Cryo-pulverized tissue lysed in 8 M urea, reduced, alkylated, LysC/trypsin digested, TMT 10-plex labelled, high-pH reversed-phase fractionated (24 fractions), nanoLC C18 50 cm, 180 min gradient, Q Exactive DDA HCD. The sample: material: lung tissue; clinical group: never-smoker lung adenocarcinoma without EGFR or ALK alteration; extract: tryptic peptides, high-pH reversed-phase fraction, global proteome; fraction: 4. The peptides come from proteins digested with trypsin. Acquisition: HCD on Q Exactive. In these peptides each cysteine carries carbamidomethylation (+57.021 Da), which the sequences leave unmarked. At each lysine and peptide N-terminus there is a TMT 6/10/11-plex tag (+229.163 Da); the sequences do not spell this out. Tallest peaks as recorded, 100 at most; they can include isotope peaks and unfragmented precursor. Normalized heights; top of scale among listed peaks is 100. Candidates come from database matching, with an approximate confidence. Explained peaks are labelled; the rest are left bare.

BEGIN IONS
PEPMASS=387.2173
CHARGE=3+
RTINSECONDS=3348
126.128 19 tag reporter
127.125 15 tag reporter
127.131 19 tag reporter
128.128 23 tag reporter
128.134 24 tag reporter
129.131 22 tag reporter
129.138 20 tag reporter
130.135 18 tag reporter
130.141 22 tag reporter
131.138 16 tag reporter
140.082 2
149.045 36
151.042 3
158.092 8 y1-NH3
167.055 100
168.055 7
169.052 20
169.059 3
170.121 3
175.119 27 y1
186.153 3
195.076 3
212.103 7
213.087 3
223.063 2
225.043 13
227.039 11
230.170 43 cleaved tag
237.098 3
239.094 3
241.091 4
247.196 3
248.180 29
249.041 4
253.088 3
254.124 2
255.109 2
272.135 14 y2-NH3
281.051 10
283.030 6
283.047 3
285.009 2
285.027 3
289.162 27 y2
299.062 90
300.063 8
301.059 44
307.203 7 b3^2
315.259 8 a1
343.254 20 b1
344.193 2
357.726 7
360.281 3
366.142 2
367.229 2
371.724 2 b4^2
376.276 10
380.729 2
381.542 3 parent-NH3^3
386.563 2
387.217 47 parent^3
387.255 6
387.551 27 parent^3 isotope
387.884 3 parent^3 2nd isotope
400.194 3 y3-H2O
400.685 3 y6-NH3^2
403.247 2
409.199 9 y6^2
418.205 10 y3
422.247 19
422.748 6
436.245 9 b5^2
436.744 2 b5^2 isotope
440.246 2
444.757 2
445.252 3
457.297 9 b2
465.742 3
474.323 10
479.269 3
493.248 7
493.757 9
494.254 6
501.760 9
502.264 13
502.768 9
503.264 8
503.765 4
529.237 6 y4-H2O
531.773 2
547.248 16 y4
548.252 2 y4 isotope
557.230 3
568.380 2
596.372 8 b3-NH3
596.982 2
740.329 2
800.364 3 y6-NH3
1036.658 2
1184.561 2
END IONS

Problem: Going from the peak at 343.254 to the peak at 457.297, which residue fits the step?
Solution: Between the peaks lies a gap of 114.043, matching asparagine (N), for which the residue mass is 114.043.

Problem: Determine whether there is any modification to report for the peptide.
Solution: Nope.

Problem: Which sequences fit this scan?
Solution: LNREENR
Confidence: 0.99
Other contenders: n/a